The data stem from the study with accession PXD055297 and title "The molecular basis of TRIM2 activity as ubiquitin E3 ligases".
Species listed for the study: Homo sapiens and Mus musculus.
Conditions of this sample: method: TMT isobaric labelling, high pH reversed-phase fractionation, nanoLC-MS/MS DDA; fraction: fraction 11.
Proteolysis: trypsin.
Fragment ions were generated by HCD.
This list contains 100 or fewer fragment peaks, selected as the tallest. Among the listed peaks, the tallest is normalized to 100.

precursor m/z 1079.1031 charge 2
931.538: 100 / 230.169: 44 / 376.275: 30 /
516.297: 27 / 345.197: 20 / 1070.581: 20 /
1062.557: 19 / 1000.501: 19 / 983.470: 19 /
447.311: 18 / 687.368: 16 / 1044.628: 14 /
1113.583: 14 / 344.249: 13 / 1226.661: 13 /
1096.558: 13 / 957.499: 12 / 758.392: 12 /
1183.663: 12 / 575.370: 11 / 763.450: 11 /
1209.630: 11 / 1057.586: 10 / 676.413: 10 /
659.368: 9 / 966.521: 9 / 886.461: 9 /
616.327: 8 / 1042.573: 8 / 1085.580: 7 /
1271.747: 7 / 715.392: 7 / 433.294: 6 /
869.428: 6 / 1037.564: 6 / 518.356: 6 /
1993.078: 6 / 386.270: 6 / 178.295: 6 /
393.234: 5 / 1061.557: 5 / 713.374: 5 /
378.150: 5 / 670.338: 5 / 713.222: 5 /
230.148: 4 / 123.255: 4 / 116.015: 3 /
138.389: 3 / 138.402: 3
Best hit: (tmt)-DGR(cit)GAAQNIIPASTGAAK(tmt)
Probability correct: 65%
Could also be: (tmt)-DGRGAAQ(deam)NIIPASTGAAK(tmt), probability 10%; something unlisted, probability 25%
Precursor neutral mass: 2156.192 Da
Peak labels (top candidate):
230.169 → whole tag
345.197 → b1
376.275 → y1
447.311 → y2
518.356 → y3
575.370 → y4
616.327 → b4
659.368 → a5
670.338 → b5-NH3
676.413 → y5
687.368 → b5
758.392 → b6
763.450 → y6
869.428 → b7-NH3
886.461 → b7
931.538 → y8
983.470 → b8-NH3
1000.501 → b8
1044.628 → y9
1070.581 → precursor-NH3^2
1096.558 → b9-NH3
1113.583 → b9
1209.630 → b10-NH3
1226.661 → b10
1271.747 → y11